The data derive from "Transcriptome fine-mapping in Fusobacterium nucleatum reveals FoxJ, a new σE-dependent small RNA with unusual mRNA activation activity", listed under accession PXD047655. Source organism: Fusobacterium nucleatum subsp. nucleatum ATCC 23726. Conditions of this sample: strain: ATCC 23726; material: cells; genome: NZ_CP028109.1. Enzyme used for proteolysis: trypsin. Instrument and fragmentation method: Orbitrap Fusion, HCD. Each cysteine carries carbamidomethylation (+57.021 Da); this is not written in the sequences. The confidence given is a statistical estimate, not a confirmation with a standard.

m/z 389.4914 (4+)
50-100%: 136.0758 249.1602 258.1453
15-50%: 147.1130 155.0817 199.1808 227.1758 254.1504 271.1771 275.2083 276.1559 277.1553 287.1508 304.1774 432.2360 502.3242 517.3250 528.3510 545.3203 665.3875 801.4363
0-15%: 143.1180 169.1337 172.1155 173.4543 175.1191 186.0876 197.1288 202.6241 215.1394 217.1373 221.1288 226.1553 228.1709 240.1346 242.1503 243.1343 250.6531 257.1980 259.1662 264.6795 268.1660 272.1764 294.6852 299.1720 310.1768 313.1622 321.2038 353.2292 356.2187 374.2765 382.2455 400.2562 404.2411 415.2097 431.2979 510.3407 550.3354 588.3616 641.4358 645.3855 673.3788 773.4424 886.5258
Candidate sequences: {"FRQLAGAGLIPGVKK": "99%"}
Calculated monoisotopic mass: 1553.9406 Da
Cleavages seen: 11 of 14
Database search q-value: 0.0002
Source protein: Small ribosomal subunit protein uS14 (rpsN, D5RFB6)
Position in protein: 78-92
Order taken from the database: F1-R2, A5-G6, A7-G8
Annotation: y1 147.1130, GAG internal 186.0876, LAG internal 242.1503, PGV internal 254.1504, y2-H2O 257.1980, y5^2+ 264.6795, IPG internal 268.1660, y2 275.2083, b2-NH3 287.1508, GAGL internal 299.1720, b2 304.1774, y3 374.2765, PGVK internal 382.2455, a3 404.2411, b3-NH3 415.2097, y4 431.2979, b3 432.2360, a4 517.3250, y5 528.3510, b4 545.3203, y6 641.4358, a6 645.3855, b6 673.3788, a8 773.4424, b8 801.4363